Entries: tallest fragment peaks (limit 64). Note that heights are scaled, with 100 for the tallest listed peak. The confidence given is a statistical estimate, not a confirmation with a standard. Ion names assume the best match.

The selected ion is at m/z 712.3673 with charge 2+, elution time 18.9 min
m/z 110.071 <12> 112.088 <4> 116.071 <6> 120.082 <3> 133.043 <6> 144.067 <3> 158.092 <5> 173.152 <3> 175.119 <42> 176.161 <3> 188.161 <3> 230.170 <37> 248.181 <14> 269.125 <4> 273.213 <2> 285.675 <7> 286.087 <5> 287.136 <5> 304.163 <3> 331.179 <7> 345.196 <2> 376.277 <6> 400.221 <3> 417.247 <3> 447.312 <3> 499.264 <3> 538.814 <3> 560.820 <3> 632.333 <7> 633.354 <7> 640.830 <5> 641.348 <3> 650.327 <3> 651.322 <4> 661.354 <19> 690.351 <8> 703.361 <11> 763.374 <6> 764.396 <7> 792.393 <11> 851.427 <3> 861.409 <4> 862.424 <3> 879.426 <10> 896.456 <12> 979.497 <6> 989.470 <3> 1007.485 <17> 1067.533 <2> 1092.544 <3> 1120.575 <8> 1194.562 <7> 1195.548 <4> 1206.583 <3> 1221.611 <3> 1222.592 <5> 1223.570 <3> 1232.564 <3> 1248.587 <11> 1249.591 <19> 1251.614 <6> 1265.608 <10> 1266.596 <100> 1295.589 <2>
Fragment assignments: 175.119 (y1); 304.163 (y2); 417.247 (y3); 632.333 (y5); 763.374 (y6); 560.820 (y7^2); 640.830 (y8^2); 144.067 (b1); 661.354 (b3); 792.393 (b4); 879.426 (b5); 1007.485 (b6); 1120.575 (b7); 1249.591 (b8); 158.092 (y1-NH3); 287.136 (y2-NH3); 400.221 (y3-NH3); 286.087 (b2-H2O); 861.409 (b5-H2O); 989.470 (b6-H2O); 1232.564 (b8-NH3); 116.071 (a1); 633.354 (a3); 764.396 (a4); 851.427 (a5); 1221.611 (a8); 703.361 (precursor-H2O^2); 112.088 (Imm-R-NH3); 133.043 (Imm-C(cam)); 230.170 (intact tag)
Peptide call: [Acetyl]-TC[Carbamidomethyl]K[TMT6plex]MSQLER (very high, 99%)
Modifications: acetylation on the N-terminus, carbamidomethylation on C2 and a TMT 6/10/11-plex tag on K3
Elemental formula: C55[13C]4H103N16[15N]O19S2
Mass error: +2.7 ppm
Source protein: Protein S100-A9 (S100A9, P06702)
Protein's organism: Homo sapiens
Measured neutral mass: 1422.720 Da
Order not fixed by the main ion series: none

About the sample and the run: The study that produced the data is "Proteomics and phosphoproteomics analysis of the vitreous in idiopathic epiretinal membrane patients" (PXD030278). Sample origin: Homo sapiens. Conditions of this sample: material: vitreous humor. The digest was prepared with trypsin. Measured on Orbitrap Exploris 480 (HCD).